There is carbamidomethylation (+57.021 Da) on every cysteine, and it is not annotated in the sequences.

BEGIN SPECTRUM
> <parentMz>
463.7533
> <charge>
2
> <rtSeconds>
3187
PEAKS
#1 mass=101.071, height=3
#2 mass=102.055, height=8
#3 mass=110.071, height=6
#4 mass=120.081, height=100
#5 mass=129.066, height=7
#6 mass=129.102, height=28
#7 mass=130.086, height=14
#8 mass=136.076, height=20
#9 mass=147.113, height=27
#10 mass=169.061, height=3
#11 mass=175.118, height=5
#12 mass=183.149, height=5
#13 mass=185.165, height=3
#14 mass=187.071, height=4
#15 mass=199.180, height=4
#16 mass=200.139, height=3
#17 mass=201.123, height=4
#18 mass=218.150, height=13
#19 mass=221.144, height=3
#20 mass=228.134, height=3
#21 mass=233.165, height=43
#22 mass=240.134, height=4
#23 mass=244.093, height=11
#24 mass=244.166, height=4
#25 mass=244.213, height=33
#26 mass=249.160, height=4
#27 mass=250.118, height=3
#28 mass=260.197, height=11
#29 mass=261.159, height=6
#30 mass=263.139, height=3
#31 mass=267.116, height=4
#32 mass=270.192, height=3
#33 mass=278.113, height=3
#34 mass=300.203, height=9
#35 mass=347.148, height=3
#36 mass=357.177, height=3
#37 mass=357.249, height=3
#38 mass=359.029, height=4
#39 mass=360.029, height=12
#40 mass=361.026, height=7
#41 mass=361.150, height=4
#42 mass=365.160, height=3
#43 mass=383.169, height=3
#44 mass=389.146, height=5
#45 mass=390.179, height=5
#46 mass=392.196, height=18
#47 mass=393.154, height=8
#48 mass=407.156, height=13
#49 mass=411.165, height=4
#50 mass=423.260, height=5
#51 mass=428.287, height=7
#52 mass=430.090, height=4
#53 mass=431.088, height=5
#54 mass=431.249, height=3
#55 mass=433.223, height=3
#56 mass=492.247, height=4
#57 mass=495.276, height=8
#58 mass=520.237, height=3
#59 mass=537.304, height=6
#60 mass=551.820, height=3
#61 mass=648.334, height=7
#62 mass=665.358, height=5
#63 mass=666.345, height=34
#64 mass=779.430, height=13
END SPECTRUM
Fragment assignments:
  120.081 imm(F)
  233.165 a2
  666.345 y5
  129.102 y1-H2O
  147.113 y1
  136.076 imm(Y)
  130.086 y1-NH3
  779.430 y6
  407.156 int ENY
  244.093 int EN
  260.197 y2
  102.055 imm(E)
  648.334 y5-H2O
  261.159 b2
  537.304 y4
  389.146 int ENY-H2O
  423.260 y3
  278.113 int NY
  520.237 int IENY
  357.177 int IEN
  250.118 int NY-CO
Proposed sequence: FIENYIK
P(correct): 99%
PTMs: none | Elemental formula: C45H67N9O12 | Calculated monoisotopic mass: 925.4909 Da | Precursor mass error: +1.2 ppm | Bond coverage: 6 of 6 | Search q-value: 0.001 | Protein match: Uncharacterized protein (EHI_010010, C4M0R5) | Protein positions: 40-46 | Measured neutral mass: 925.492 Da

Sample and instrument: The specimen is from Entamoeba histolytica HM-1:IMSS. The digesting enzyme was trypsin. Recorded on Orbitrap Fusion Lumos.